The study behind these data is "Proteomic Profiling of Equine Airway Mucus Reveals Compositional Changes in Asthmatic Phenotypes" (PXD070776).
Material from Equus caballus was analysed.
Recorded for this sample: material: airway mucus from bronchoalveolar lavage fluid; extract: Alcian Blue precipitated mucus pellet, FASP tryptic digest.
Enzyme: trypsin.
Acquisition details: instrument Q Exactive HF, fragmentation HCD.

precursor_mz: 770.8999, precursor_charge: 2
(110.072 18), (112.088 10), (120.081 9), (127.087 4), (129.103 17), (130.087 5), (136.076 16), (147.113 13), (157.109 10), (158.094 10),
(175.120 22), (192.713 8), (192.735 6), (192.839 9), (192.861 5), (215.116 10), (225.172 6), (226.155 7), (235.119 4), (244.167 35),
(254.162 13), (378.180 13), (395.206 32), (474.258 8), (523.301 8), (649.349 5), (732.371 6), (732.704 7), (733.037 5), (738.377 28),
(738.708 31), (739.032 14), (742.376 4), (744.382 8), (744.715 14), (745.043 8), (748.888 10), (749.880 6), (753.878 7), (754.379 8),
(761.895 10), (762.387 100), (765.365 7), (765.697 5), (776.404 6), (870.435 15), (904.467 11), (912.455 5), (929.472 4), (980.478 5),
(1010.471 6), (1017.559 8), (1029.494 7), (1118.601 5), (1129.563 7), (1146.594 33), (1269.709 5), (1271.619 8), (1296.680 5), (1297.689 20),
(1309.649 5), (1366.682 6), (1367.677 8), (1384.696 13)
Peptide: RINQTYQLEYGR
Posterior probability: 99%
Modified residues: none; Monoisotopic mass: 1539.7794 Da; Explained intensity: 46%; Cleavages seen: 9 of 11; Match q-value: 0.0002; Precursor neutral mass: 1539.785 Da; Order taken from the database: N3-Q4, T5-Y6
Assignments:
175.120	y1
395.206	y3
1029.494	y8
1271.619	y10
1384.696	y11
776.404	b6
904.467	b7
1017.559	b8
1146.594	b9
1309.649	b10
1366.682	b11
157.109	y1-H2O
158.094	y1-NH3
215.116	y2-NH3
378.180	y3-NH3
1367.677	y11-NH3
1129.563	b9-NH3
1118.601	a9
761.895	p-H2O++
762.387	p-NH3++
112.088	immonium R-NH3
136.076	immonium Y